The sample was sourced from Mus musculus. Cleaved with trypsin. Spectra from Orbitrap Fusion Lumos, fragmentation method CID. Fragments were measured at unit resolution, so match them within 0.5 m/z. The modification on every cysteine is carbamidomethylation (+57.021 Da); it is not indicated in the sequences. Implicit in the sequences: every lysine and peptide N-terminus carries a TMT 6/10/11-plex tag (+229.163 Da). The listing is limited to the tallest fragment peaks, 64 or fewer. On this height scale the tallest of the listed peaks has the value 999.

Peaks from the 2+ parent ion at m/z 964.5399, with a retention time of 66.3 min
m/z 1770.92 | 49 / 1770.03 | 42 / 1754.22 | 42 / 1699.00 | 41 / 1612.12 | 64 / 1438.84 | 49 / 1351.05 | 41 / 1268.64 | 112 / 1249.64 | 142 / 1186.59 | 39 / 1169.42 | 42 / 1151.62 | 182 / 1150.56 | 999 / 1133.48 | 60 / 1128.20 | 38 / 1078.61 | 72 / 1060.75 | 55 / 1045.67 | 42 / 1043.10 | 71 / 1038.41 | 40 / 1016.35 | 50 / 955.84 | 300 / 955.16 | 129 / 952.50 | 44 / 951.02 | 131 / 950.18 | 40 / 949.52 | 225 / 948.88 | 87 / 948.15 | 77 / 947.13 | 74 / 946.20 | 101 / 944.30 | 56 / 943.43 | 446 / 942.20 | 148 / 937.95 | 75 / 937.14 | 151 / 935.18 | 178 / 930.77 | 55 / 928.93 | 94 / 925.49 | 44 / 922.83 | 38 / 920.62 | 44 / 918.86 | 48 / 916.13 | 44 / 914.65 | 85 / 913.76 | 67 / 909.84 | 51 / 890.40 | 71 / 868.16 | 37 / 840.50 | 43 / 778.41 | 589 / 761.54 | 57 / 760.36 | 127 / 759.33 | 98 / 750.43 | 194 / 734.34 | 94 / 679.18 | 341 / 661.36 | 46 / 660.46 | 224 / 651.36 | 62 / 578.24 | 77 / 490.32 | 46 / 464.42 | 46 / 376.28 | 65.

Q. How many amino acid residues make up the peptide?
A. Length: 13 residues.

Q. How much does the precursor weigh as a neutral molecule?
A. A neutral mass of 1927.065 Da follows from (m/z − 1.00728) × 2.

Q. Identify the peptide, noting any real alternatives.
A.
#1 SFNTVPYMVGINK - 99%

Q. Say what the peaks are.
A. 376.28 y1, 490.32 y2, 578.24 b3, 651.36 a4, 660.46 y4, 679.18 b4, 750.43 a5, 759.33 y5, 760.36 b5-H2O, 761.54 b5-H2O iso1, 778.41 b5, 890.40 y6, 955.84 p-H2O²⁺, 1038.41 b7, 1133.48 y8-NH3, 1150.56 y8, 1151.62 y8 iso1, 1169.42 b8, 1249.64 y9, 1268.64 b9, 1438.84 b11